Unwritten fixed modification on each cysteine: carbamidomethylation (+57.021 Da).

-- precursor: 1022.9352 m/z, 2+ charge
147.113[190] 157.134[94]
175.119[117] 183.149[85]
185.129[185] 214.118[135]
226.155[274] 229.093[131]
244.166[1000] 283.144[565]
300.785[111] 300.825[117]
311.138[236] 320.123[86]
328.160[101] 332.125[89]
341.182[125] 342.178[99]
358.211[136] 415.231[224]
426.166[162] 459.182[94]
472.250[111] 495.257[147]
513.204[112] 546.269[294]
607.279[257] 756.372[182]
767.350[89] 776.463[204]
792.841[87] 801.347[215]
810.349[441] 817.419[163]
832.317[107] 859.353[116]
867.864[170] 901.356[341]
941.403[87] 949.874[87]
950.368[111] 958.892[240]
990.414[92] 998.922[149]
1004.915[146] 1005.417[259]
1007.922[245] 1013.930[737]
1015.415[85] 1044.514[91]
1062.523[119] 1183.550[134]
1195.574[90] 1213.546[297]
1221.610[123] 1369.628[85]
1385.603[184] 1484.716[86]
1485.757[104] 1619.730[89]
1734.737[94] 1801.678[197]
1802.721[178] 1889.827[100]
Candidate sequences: no confident match
Precursor neutral mass: 2043.856 Da

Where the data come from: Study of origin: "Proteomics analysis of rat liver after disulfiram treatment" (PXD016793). The analysed material came from Rattus norvegicus. Experimental condition: strain: Sprague-Dawley; material: liver; treatment: disulfiram; dose: 100 mg/kg body weight; medium: standard diet; time: 12 weeks. The protease used was trypsin. Acquired on Q Exactive with HCD.